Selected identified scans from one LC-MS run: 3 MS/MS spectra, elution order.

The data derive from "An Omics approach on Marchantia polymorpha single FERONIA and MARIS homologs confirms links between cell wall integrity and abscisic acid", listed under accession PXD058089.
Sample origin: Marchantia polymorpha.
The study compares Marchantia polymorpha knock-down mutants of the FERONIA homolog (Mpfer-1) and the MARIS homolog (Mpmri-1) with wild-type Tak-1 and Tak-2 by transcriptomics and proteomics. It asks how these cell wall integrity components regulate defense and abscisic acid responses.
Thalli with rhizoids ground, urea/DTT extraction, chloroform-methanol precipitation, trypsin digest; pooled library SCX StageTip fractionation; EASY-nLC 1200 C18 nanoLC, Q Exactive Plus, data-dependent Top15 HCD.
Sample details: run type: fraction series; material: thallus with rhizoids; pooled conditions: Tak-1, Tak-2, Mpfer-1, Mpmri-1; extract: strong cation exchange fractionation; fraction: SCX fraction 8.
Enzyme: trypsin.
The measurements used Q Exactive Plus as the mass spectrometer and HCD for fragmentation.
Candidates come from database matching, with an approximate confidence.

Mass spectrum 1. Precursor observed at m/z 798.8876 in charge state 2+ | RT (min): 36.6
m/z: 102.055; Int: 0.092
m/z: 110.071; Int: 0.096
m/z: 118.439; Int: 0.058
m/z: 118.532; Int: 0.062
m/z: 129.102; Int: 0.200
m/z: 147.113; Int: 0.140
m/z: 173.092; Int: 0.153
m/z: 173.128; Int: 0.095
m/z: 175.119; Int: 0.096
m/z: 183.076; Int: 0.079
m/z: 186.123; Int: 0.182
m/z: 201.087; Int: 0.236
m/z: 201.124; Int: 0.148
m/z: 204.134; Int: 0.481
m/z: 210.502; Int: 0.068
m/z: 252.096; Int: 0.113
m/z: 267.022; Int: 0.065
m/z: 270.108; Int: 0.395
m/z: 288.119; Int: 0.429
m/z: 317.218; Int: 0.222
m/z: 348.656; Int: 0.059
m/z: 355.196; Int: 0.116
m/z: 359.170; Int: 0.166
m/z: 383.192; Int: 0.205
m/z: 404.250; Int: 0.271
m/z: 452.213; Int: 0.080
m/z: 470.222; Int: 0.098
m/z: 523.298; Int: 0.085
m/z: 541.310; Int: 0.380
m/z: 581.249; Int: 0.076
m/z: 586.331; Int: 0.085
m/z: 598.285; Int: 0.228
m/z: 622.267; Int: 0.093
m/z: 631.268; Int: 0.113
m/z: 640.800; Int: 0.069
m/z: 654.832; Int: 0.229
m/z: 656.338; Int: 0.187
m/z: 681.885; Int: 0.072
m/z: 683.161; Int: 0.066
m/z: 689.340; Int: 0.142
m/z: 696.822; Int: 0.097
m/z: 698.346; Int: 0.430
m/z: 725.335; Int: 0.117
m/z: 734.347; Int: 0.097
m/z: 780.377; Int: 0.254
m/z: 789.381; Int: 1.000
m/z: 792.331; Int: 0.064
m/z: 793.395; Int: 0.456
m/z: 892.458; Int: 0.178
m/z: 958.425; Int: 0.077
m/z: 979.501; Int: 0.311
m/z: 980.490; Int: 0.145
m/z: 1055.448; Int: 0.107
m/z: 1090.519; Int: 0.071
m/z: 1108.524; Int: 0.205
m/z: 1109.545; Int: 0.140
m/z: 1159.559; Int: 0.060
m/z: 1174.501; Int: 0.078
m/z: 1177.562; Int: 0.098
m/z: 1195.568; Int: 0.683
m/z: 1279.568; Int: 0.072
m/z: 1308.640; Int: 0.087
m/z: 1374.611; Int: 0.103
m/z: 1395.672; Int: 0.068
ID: EASLSESVHDHSLGK with an M+1 precursor
Chance of being right: 99%
Mods: none
Species: Marchantia polymorpha
Peak annotations:
m/z: 102.055; Int: 0.092 "a1"
m/z: 110.071; Int: 0.096 "imm. H"
m/z: 118.439; Int: 0.058 "unknown"
m/z: 118.532; Int: 0.062 "unknown"
m/z: 129.102; Int: 0.200 "y1-H2O"
m/z: 147.113; Int: 0.140 "y1"
m/z: 173.092; Int: 0.153 "a2"
m/z: 173.128; Int: 0.095 "int(SL-CO)"
m/z: 175.119; Int: 0.096 "unknown"
m/z: 183.076; Int: 0.079 "b2-H2O"
m/z: 186.123; Int: 0.182 "y2-H2O"
m/z: 201.087; Int: 0.236 "b2"
m/z: 201.124; Int: 0.148 "int(SL)"
m/z: 204.134; Int: 0.481 "y2"
m/z: 210.502; Int: 0.068 "unknown"
m/z: 252.096; Int: 0.113 "unknown"
m/z: 267.022; Int: 0.065 "unknown"
m/z: 270.108; Int: 0.395 "b3-H2O"
m/z: 288.119; Int: 0.429 "b3"
m/z: 317.218; Int: 0.222 "y3"
m/z: 348.656; Int: 0.059 "unknown"
m/z: 355.196; Int: 0.116 "unknown"
m/z: 359.170; Int: 0.166 "unknown"
m/z: 383.192; Int: 0.205 "b4-H2O"
m/z: 404.250; Int: 0.271 "y4"
m/z: 452.213; Int: 0.080 "unknown"
m/z: 470.222; Int: 0.098 "b5-H2O"
m/z: 523.298; Int: 0.085 "y5-H2O"
m/z: 541.310; Int: 0.380 "y5"
m/z: 581.249; Int: 0.076 "unknown"
m/z: 586.331; Int: 0.085 "unknown"
m/z: 598.285; Int: 0.228 "y11^2"
m/z: 622.267; Int: 0.093 "unknown"
m/z: 631.268; Int: 0.113 "b12-H2O^2"
m/z: 640.800; Int: 0.069 "unknown"
m/z: 654.832; Int: 0.229 "y12^2"
m/z: 656.338; Int: 0.187 "y6"
m/z: 681.885; Int: 0.072 "unknown"
m/z: 683.161; Int: 0.066 "unknown"
m/z: 689.340; Int: 0.142 "y13-H2O^2"
m/z: 696.822; Int: 0.097 "b13^2"
m/z: 698.346; Int: 0.430 "y13^2"
m/z: 725.335; Int: 0.117 "b14^2"
m/z: 734.347; Int: 0.097 "unknown"
m/z: 780.377; Int: 0.254 "unknown"
m/z: 789.381; Int: 1.000 "parent-H2O^2"
m/z: 792.331; Int: 0.064 "unknown"
m/z: 793.395; Int: 0.456 "y7"
m/z: 892.458; Int: 0.178 "y8"
m/z: 958.425; Int: 0.077 "unknown"
m/z: 979.501; Int: 0.311 "y9"
m/z: 980.490; Int: 0.145 "unknown"
m/z: 1055.448; Int: 0.107 "unknown"
m/z: 1090.519; Int: 0.071 "y10-H2O"
m/z: 1108.524; Int: 0.205 "y10"
m/z: 1109.545; Int: 0.140 "unknown"
m/z: 1159.559; Int: 0.060 "unknown"
m/z: 1174.501; Int: 0.078 "b11-H2O"
m/z: 1177.562; Int: 0.098 "y11-H2O"
m/z: 1195.568; Int: 0.683 "y11"
m/z: 1279.568; Int: 0.072 "b12"
m/z: 1308.640; Int: 0.087 "y12"
m/z: 1374.611; Int: 0.103 "b13-H2O"
m/z: 1395.672; Int: 0.068 "y13"

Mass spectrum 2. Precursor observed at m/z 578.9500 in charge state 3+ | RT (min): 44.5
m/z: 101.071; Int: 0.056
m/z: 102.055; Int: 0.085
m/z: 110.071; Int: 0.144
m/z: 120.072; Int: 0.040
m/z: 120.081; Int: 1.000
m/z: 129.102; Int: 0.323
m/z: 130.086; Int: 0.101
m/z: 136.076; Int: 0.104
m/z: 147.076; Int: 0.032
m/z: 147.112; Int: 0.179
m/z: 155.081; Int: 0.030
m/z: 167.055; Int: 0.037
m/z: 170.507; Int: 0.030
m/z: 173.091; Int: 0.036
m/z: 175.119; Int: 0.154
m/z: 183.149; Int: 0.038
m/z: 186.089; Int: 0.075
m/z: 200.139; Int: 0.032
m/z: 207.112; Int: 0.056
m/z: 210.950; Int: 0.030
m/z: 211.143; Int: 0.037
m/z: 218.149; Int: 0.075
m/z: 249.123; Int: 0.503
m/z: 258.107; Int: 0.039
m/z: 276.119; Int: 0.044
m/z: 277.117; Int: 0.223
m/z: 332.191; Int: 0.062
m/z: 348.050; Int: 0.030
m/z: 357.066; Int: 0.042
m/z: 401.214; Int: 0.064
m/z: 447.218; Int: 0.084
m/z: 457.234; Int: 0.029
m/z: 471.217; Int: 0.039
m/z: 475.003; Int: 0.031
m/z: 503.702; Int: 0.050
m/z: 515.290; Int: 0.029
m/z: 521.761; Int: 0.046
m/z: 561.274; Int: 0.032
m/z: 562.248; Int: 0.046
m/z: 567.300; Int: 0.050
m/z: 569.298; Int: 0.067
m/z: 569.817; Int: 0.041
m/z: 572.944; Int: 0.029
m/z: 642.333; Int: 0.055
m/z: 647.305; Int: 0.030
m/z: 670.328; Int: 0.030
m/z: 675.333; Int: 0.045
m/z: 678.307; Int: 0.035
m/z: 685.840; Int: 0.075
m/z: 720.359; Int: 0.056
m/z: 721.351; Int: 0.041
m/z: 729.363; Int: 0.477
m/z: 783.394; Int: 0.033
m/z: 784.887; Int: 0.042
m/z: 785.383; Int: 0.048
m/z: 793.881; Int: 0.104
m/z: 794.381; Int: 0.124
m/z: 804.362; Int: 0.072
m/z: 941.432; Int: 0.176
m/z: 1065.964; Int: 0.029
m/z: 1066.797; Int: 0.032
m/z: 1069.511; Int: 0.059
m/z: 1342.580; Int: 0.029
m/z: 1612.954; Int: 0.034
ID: FESSTLKHEIDDNAK with an M+1 precursor
Chance of being right: 99%
Mods: none
Species: Marchantia polymorpha
Peak annotations:
m/z: 101.071; Int: 0.056 "unknown"
m/z: 102.055; Int: 0.085 "imm. E"
m/z: 110.071; Int: 0.144 "imm. H"
m/z: 120.072; Int: 0.040 "unknown"
m/z: 120.081; Int: 1.000 "imm. F"
m/z: 129.102; Int: 0.323 "y1-H2O"
m/z: 130.086; Int: 0.101 "y1-NH3"
m/z: 136.076; Int: 0.104 "unknown"
m/z: 147.076; Int: 0.032 "unknown"
m/z: 147.112; Int: 0.179 "y1"
m/z: 155.081; Int: 0.030 "unknown"
m/z: 167.055; Int: 0.037 "unknown"
m/z: 170.507; Int: 0.030 "unknown"
m/z: 173.091; Int: 0.036 "unknown"
m/z: 175.119; Int: 0.154 "unknown"
m/z: 183.149; Int: 0.038 "unknown"
m/z: 186.089; Int: 0.075 "unknown"
m/z: 200.139; Int: 0.032 "y2-H2O"
m/z: 207.112; Int: 0.056 "unknown"
m/z: 210.950; Int: 0.030 "unknown"
m/z: 211.143; Int: 0.037 "unknown"
m/z: 218.149; Int: 0.075 "y2"
m/z: 249.123; Int: 0.503 "a2"
m/z: 258.107; Int: 0.039 "int(SST-H2O)"
m/z: 276.119; Int: 0.044 "int(SST)"
m/z: 277.117; Int: 0.223 "b2"
m/z: 332.191; Int: 0.062 "y3"
m/z: 348.050; Int: 0.030 "unknown"
m/z: 357.066; Int: 0.042 "unknown"
m/z: 401.214; Int: 0.064 "unknown"
m/z: 447.218; Int: 0.084 "y4"
m/z: 457.234; Int: 0.029 "unknown"
m/z: 471.217; Int: 0.039 "y8^2"
m/z: 475.003; Int: 0.031 "unknown"
m/z: 503.702; Int: 0.050 "unknown"
m/z: 515.290; Int: 0.029 "unknown"
m/z: 521.761; Int: 0.046 "unknown"
m/z: 561.274; Int: 0.032 "unknown"
m/z: 562.248; Int: 0.046 "y5"
m/z: 567.300; Int: 0.050 "unknown"
m/z: 569.298; Int: 0.067 "unknown"
m/z: 569.817; Int: 0.041 "unknown"
m/z: 572.944; Int: 0.029 "parent-NH3^3"
m/z: 642.333; Int: 0.055 "y11^2"
m/z: 647.305; Int: 0.030 "b6-H2O"
m/z: 670.328; Int: 0.030 "unknown"
m/z: 675.333; Int: 0.045 "y6"
m/z: 678.307; Int: 0.035 "unknown"
m/z: 685.840; Int: 0.075 "y12^2"
m/z: 720.359; Int: 0.056 "y13-H2O^2"
m/z: 721.351; Int: 0.041 "unknown"
m/z: 729.363; Int: 0.477 "y13^2"
m/z: 783.394; Int: 0.033 "unknown"
m/z: 784.887; Int: 0.042 "y14-H2O^2"
m/z: 785.383; Int: 0.048 "y14-NH3^2"
m/z: 793.881; Int: 0.104 "y14^2"
m/z: 794.381; Int: 0.124 "y14^2 13C"
m/z: 804.362; Int: 0.072 "y7"
m/z: 941.432; Int: 0.176 "y8"
m/z: 1065.964; Int: 0.029 "unknown"
m/z: 1066.797; Int: 0.032 "unknown"
m/z: 1069.511; Int: 0.059 "y9"
m/z: 1342.580; Int: 0.029 "unknown"
m/z: 1612.954; Int: 0.034 "unknown"

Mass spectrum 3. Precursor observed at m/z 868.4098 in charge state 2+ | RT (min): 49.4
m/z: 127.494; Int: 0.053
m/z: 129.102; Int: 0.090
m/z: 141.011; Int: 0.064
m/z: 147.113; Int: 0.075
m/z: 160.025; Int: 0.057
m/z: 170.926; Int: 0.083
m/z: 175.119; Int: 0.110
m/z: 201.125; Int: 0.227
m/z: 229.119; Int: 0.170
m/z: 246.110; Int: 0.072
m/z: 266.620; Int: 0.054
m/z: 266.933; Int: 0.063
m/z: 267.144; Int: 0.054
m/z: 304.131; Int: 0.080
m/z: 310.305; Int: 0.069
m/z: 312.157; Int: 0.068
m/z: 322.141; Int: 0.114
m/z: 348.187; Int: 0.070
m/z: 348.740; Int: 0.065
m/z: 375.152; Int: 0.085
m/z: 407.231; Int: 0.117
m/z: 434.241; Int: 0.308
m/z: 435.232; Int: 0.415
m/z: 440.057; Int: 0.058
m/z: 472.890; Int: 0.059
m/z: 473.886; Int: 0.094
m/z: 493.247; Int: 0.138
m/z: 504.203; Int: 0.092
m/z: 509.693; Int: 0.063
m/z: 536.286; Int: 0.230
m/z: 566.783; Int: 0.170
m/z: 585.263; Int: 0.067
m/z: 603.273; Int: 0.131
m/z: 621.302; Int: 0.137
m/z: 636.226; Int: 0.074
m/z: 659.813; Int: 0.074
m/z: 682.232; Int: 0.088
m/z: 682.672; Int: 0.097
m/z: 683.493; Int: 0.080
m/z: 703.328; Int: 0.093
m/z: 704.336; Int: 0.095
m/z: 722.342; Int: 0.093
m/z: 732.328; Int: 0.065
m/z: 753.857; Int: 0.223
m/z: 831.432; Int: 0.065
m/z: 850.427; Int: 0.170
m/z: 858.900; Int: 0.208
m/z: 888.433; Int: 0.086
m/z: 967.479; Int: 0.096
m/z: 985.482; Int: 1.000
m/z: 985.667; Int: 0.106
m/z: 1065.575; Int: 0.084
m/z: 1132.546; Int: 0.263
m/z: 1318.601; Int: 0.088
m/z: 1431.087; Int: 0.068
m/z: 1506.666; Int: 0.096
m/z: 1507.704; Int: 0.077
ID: EVTSGEFPSGAHTPYR with an M+1 precursor
Chance of being right: 99%
Mods: none
Peak annotations:
m/z: 127.494; Int: 0.053 "unknown"
m/z: 129.102; Int: 0.090 "unknown"
m/z: 141.011; Int: 0.064 "unknown"
m/z: 147.113; Int: 0.075 "unknown"
m/z: 160.025; Int: 0.057 "unknown"
m/z: 170.926; Int: 0.083 "unknown"
m/z: 175.119; Int: 0.110 "y1"
m/z: 201.125; Int: 0.227 "a2"
m/z: 229.119; Int: 0.170 "b2"
m/z: 246.110; Int: 0.072 "int(TSG)"
m/z: 266.620; Int: 0.054 "unknown"
m/z: 266.933; Int: 0.063 "unknown"
m/z: 267.144; Int: 0.054 "unknown"
m/z: 304.131; Int: 0.080 "unknown"
m/z: 310.305; Int: 0.069 "unknown"
m/z: 312.157; Int: 0.068 "b3-H2O"
m/z: 322.141; Int: 0.114 "unknown"
m/z: 348.187; Int: 0.070 "unknown"
m/z: 348.740; Int: 0.065 "unknown"
m/z: 375.152; Int: 0.085 "int(TSGE)"
m/z: 407.231; Int: 0.117 "unknown"
m/z: 434.241; Int: 0.308 "unknown"
m/z: 435.232; Int: 0.415 "y3"
m/z: 440.057; Int: 0.058 "unknown"
m/z: 472.890; Int: 0.059 "unknown"
m/z: 473.886; Int: 0.094 "unknown"
m/z: 493.247; Int: 0.138 "y9^2"
m/z: 504.203; Int: 0.092 "unknown"
m/z: 509.693; Int: 0.063 "unknown"
m/z: 536.286; Int: 0.230 "y4"
m/z: 566.783; Int: 0.170 "y10^2"
m/z: 585.263; Int: 0.067 "b6-H2O"
m/z: 603.273; Int: 0.131 "b6"
m/z: 621.302; Int: 0.137 "unknown"
m/z: 636.226; Int: 0.074 "unknown"
m/z: 659.813; Int: 0.074 "y12^2"
m/z: 682.232; Int: 0.088 "unknown"
m/z: 682.672; Int: 0.097 "unknown"
m/z: 683.493; Int: 0.080 "unknown"
m/z: 703.328; Int: 0.093 "y13^2"
m/z: 704.336; Int: 0.095 "unknown"
m/z: 722.342; Int: 0.093 "unknown"
m/z: 732.328; Int: 0.065 "b7-H2O"
m/z: 753.857; Int: 0.223 "y14^2"
m/z: 831.432; Int: 0.065 "unknown"
m/z: 850.427; Int: 0.170 "unknown"
m/z: 858.900; Int: 0.208 "parent-H2O^2"
m/z: 888.433; Int: 0.086 "y8"
m/z: 967.479; Int: 0.096 "y9-H2O"
m/z: 985.482; Int: 1.000 "y9"
m/z: 985.667; Int: 0.106 "unknown"
m/z: 1065.575; Int: 0.084 "unknown"
m/z: 1132.546; Int: 0.263 "y10"
m/z: 1318.601; Int: 0.088 "y12"
m/z: 1431.087; Int: 0.068 "unknown"
m/z: 1506.666; Int: 0.096 "unknown"
m/z: 1507.704; Int: 0.077 "unknown"